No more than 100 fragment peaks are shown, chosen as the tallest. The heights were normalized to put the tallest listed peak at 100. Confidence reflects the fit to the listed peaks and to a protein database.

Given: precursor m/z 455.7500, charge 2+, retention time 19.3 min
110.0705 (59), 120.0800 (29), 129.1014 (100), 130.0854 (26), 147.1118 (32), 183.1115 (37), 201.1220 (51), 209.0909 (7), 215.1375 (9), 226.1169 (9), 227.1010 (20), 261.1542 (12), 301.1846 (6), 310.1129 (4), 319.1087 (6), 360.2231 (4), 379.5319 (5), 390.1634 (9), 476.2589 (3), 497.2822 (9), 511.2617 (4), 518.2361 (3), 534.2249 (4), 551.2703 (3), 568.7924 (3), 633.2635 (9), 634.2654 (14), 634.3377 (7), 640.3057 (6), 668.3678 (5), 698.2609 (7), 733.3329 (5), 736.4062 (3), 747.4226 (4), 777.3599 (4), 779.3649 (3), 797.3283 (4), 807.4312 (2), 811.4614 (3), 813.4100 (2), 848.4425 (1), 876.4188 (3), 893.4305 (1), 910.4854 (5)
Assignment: YLHHVNK
P(correct): 0.99
Chemical formula: C42H63N13O10
Monoisotopic mass: 909.4821 Da
Backbone bonds with an ion: 6 of 6
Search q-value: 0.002
Measured neutral mass: 909.485 Da
Peptide ends: one end was not made by the enzyme
Residues the ladder does not order: none
Labelled peaks:
147.11  y1
261.15  y2
360.22  y3
497.28  y4
634.34  y5
747.42  y6
551.27  b4
129.10  y1-H2O
130.09  y1-NH3
910.49  parent
110.07  immonium H

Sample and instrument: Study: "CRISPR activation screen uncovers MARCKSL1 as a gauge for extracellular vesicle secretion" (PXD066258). The specimen is from Homo sapiens. Digestion: trypsin. These are HCD spectra.